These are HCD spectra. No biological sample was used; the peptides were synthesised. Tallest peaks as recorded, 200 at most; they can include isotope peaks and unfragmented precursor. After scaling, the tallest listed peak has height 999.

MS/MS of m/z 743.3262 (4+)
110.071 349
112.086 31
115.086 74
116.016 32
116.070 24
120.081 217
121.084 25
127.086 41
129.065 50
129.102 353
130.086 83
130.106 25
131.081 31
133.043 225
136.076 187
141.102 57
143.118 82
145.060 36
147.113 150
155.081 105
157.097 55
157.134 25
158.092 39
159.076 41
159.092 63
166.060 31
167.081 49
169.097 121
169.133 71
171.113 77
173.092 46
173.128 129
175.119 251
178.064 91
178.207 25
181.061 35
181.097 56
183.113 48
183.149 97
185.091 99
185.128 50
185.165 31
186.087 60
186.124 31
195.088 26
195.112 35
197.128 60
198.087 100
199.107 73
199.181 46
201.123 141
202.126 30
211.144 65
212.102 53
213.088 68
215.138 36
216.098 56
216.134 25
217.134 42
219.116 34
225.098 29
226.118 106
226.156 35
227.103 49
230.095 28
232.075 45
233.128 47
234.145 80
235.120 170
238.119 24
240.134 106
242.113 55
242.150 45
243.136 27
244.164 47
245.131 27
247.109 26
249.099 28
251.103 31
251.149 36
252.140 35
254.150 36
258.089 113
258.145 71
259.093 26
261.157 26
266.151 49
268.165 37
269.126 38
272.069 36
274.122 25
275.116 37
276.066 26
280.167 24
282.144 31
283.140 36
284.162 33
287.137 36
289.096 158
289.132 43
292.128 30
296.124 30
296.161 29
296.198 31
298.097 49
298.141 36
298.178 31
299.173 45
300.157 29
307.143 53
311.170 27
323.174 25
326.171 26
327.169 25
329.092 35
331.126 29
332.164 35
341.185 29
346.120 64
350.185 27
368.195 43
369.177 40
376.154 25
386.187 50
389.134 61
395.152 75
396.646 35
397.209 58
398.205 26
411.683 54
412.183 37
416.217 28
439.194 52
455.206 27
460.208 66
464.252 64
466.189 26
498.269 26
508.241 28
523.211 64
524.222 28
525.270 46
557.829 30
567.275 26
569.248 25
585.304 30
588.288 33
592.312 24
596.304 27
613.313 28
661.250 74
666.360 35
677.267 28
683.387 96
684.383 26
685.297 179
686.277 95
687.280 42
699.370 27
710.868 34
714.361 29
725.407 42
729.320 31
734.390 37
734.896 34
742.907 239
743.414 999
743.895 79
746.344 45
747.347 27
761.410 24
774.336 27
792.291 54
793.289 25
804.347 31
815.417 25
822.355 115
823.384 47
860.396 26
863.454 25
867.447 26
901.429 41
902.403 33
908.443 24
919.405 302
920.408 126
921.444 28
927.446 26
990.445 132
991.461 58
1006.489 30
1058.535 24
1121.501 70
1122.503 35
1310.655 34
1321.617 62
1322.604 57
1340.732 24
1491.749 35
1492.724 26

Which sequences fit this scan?
1. MPC(+57.02)KC(+57.02)DIAGSAC(+57.02)QGLSLMAPHC(+57.02)QYSK - 99%

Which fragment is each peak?
y1-H2O	129.10
imm. H	110.07
y7	919.41
imm. C(cam)	133.04
imm. Y	136.08
y5	685.30
y1	147.11
y8	990.45
y7+i	920.41
y6	822.36
int(GLS-H2O)	240.13
int(AGS-H2O)	198.09
y1-NH3	130.09
y2	234.15
int(PHC(+57.02))	395.15
y3^2	199.11
int(GLS)	258.15
y9	1121.50
y7^2	460.21
int(PHC(+57.02)Q)	523.21
int(C(+57.02)QG)	346.12
y11	1321.62
b3	389.13
y3	397.21
int(AGS)	216.10
y6^2	411.68
b6	792.29
y7^3	307.14
int(PC(+57.02)K)	386.19
y4	525.27
int(QGL)	299.17
int(IAG)	242.15
y13^2	746.34
y6^2+i	412.18
int(AGSA)	287.14
y9+i	1122.50
int(SLM)	332.16
b6^2	396.65
y6-H2O	804.35
int(DIA)	300.16
y4-NH3	508.24
b5	677.27
int(APHC(+57.02))	466.19
y1-H2O+i	130.11
b6+i	793.29
y2-H2O	216.13

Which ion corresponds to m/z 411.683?
Identity of m/z 411.683: y6^2 - the last 6 residues (HCQYSK), charge 2+.

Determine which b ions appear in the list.
b3, b5 and b6.

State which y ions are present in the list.
y1, y2, y3, y4, y5, y6, y7, y8, y9, y11 and y13.

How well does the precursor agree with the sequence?
The calculated value is m/z 743.3269, and the resulting error is -0.9 ppm.